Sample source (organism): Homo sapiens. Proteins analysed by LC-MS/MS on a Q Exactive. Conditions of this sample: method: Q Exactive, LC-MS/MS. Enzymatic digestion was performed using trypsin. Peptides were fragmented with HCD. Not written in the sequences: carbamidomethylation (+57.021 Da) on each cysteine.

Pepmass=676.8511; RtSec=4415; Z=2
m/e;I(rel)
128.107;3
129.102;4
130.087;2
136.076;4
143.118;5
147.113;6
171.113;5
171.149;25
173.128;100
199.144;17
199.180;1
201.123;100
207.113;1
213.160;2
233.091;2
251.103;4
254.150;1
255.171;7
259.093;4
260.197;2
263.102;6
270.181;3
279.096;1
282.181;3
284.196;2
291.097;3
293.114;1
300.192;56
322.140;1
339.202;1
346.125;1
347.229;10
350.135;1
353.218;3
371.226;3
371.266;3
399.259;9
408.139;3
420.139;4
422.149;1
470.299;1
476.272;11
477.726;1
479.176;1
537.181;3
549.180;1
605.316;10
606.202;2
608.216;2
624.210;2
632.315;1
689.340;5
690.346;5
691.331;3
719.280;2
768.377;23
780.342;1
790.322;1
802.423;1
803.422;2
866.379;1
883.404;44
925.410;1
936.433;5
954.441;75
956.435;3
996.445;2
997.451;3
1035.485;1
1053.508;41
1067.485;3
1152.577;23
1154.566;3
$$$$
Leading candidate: SIVVAN(+0.98)YEESIK
Confidence: 99%
Next best: -
Bond coverage: 10 of 11; Neutral mass: 1351.688 Da; Order taken from the database: S1-I2
Ions assigned: 173.13 = a2 | 201.12 = b2 | 954.44 = y8 | 300.19 = b3 | 883.40 = y7 | 1053.51 = y9 | 171.15 = internal VV-CO | 1152.58 = y10 | 768.38 = y6 | 199.14 = internal VV | 476.27 = y4 | 605.32 = y5 | 347.23 = y3 | 399.26 = b4 | 147.11 = y1 | 143.12 = internal VA-CO | 171.11 = internal VA | 936.43 = y8-H2O | 136.08 = immonium Y | 129.10 = y1-H2O | 259.09 = internal EE | 251.10 = internal N(+0.98)Y-CO | 408.14 = internal N(+0.98)YE | 371.27 = a4 | 282.18 = b3-H2O | 270.18 = internal VVA | 537.18 = internal N(+0.98)YEE | 213.16 = internal IV | 130.09 = y1-NH3 | 260.20 = y2 | 346.13 = internal EES | 479.18 = internal AN(+0.98)YE | 350.14 = internal AN(+0.98)Y | 866.38 = y7-NH3 | 470.30 = b5 | 477.73 = y8^2 | 279.10 = internal N(+0.98)Y | 293.11 = internal YE